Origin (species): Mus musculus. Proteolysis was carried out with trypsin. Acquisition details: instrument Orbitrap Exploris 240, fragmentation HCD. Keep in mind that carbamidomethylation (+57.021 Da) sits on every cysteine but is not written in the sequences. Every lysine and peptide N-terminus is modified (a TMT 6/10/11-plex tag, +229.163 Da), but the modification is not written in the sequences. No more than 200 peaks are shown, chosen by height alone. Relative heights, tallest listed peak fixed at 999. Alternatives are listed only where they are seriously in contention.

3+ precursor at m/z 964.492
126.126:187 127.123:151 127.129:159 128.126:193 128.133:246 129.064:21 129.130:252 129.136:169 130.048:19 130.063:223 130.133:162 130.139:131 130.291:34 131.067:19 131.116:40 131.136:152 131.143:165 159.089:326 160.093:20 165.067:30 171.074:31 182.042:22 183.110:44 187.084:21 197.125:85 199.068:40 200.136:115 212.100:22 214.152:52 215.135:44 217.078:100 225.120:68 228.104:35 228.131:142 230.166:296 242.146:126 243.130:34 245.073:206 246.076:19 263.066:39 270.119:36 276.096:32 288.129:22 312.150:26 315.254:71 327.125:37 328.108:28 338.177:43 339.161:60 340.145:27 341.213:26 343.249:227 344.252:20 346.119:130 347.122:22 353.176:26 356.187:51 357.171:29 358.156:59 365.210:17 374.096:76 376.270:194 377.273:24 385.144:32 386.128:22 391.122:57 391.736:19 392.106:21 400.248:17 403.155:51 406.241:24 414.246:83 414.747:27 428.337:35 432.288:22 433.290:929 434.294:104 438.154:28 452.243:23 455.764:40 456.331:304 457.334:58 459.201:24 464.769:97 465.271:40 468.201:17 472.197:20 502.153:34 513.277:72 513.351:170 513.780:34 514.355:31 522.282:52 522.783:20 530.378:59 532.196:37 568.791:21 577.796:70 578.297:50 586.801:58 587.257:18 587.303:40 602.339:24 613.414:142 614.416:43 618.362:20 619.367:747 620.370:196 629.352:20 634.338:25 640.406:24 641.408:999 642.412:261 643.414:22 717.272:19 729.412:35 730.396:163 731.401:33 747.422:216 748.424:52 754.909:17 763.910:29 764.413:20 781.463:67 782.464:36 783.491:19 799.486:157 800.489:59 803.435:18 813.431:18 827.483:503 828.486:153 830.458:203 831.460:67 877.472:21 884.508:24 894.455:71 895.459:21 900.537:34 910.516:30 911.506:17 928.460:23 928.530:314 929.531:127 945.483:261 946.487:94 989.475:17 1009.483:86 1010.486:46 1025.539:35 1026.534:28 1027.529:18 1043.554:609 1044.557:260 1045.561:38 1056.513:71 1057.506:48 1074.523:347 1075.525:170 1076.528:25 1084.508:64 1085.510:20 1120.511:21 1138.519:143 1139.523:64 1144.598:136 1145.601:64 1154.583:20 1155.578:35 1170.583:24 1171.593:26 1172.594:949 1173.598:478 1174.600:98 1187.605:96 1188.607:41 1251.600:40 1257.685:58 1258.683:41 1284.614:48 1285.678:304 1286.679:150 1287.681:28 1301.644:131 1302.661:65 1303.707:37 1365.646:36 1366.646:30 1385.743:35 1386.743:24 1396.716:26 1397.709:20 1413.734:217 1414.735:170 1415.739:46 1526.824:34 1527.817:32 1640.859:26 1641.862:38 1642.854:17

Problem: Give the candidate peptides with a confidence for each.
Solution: {"LIGQWTDELQLNIEDM[Oxidation]QWGK": 0.99}

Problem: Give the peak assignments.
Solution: y1+ = 376.270, y2+ = 433.290, y3+ = 619.367, y4+ = 747.422, y5+ = 894.455, y6+ = 1009.483, y7+ = 1138.519, y8+ = 1251.600, y9+ = 1365.646, b1+ = 343.249, b2+ = 456.331, b3+ = 513.351, b4+ = 641.408, b5+ = 827.483, b6+ = 928.530, b7+ = 1043.554, b8+ = 1172.594, b9+ = 1285.678, b10+ = 1413.734, b11+ = 1526.824, b12+ = 1640.859, y3-NH3+ = 602.339, y4-H2O+ = 729.412, y4-NH3+ = 730.396, y5-CH4SO+ = 830.458, y6-CH4SO+ = 945.483, y7-CH4SO+ = 1074.523, y7-H2O+ = 1120.511, y8-CH4SO+ = 1187.605, y9-CH4SO+ = 1301.644, y10-CH4SO+ = 1414.735, b6-H2O+ = 910.516, b6-NH3+ = 911.506, b7-H2O+ = 1025.539, b8-H2O+ = 1154.583, b8-NH3+ = 1155.578, b10-NH3+ = 1396.716, a1+ = 315.254, a2+ = 428.337, a4+ = 613.414, a5+ = 799.486, a6+ = 900.537, a8+ = 1144.598, a9+ = 1257.685, a10+ = 1385.743, internal TD-H2O = 199.068, internal LN-CO = 200.136, internal LQ-CO = 214.152, internal EL-CO = 215.135, internal TD = 217.078, internal EL-H2O = 225.120, internal LN = 228.131, internal LQ = 242.146, internal EL = 243.130, internal DE = 245.073, internal DM[Oxidation] = 263.066, internal WT-H2O = 270.119, internal M[Oxidation]Q = 276.096, internal WT = 288.129, internal TDE-H2O = 328.108, internal NIE-H2O = 339.161, internal DEL-H2O = 340.145, internal LNI = 341.213, internal TDE = 346.119, internal QLN = 356.187, internal NIE = 357.171, internal DEL = 358.156, internal EDM[Oxidation]-H2O = 374.096, internal WTD-H2O = 385.144, internal DM[Oxidation]Q = 391.122, internal EDM[Oxidation] = 392.106, internal WTD = 403.155, internal TDEL = 459.201, internal NIED = 472.197, internal WTDE = 532.196, imm. W = 159.089, tag ion = 230.166, reporter = 126.126, reporter = 127.123, reporter = 127.129, reporter = 128.126, reporter = 128.133, reporter = 129.130, reporter = 129.136, reporter = 130.133, reporter = 130.139, reporter = 131.136, reporter = 131.143, imm. W 13C = 160.093, internal DE 13C = 246.076, b1+ 13C = 344.252, internal TDE 13C = 347.122, y1+ 13C = 377.273, y2+ 13C = 434.294, b2+ 13C = 457.334, b3+ 13C = 514.355, a4+ 13C = 614.416, y3+ 13C = 620.370, b4+ 13C = 642.412, b4+ 13C2 = 643.414, y4-NH3+ 13C = 731.401, y4+ 13C = 748.424, a5+ 13C = 800.489, b5+ 13C = 828.486, y5-CH4SO+ 13C = 831.460, y5+ 13C = 895.459, b6+ 13C = 929.531, y6-CH4SO+ 13C = 946.487, y6+ 13C = 1010.486, b7-H2O+ 13C = 1026.534, b7-H2O+ 13C2 = 1027.529, b7+ 13C = 1044.557, b7+ 13C2 = 1045.561, y7-CH4SO+ 13C = 1075.525, y7-CH4SO+ 13C2 = 1076.528, y7+ 13C = 1139.523, a8+ 13C = 1145.601, b8+ 13C = 1173.598, b8+ 13C2 = 1174.600, y8-CH4SO+ 13C = 1188.607, a9+ 13C = 1258.683, b9+ 13C = 1286.679, b9+ 13C2 = 1287.681, y9+ 13C = 1366.646, a10+ 13C = 1386.743, b10-NH3+ 13C = 1397.709, y10-CH4SO+ 13C = 1415.739, b11+ 13C = 1527.817, b12+ 13C = 1641.862, b12+ 13C2 = 1642.854

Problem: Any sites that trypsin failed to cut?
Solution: Zero missed sites.

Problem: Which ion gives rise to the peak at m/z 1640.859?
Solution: m/z 1640.859: b12+, the first 12 residues (LIGQWTDELQLN), charge 1+.

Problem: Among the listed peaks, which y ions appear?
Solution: y1, y2, y3, y4, y5, y6, y7, y8 and y9.

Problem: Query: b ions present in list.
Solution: b1, b2, b3, b4, b5, b6, b7, b8, b9, b10, b11 and b12.